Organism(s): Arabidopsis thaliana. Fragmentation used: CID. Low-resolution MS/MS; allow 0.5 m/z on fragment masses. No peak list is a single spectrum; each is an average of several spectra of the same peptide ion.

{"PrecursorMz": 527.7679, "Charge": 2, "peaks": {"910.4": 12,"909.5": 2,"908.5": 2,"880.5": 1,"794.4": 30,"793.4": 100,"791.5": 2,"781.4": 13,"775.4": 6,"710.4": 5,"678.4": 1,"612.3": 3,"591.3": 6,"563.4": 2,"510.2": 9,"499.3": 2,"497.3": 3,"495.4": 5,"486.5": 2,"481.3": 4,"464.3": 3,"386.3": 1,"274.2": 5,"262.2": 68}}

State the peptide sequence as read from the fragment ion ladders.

Precursor m/z = 527.7679, charge = 2+, neutral mass = 1053.521 Da.

y series (read from the C-terminus; start 19.018, water plus a proton):
y2 262.2: +243.2 = possibly D + Q, or E + N, or G + W, or R + S
y4 464.3: +202.1 = possibly A + M, or C + V, or D + S, or T + T
y6 710.4: +246.1 = possibly D + M, or F + V, or M(+15.99) + V
y7 781.4: +71.0 = A
Taking the last y ion from MH+ leaves 273.1 = E with the terminal +144.10

The b series goes from the N-terminus, and its starting value is a proton (1.007):
b1 274.2: +273.2 = E with the terminal +144.10
b(n) 591.3: +317.1 = possibly M + W
b(n) 678.4: +87.1 = S
b(n) 793.4: +115.0 = D
b(n) 880.5: +87.1 = S
Step from the final b ion to the whole peptide (MH+ - H2O): 156.0 = R

Combined: [+144.1021]-EA{246.1}SDSR. These steps give only the mass of each gap.

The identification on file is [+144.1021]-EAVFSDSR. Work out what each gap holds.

VF weighs 246.137, for the gap of 246.1.
The peptide's calculated mass is 1053.521 Da.

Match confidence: firm
Assignments: b6 at 793.4, y2 at 262.2, b6 M+1 at 794.4, y7 at 781.4, b4 at 591.3, b6-H2O at 775.4, y6 at 710.4, b1 at 274.2, y4 at 464.3, b5 at 678.4, b7 at 880.5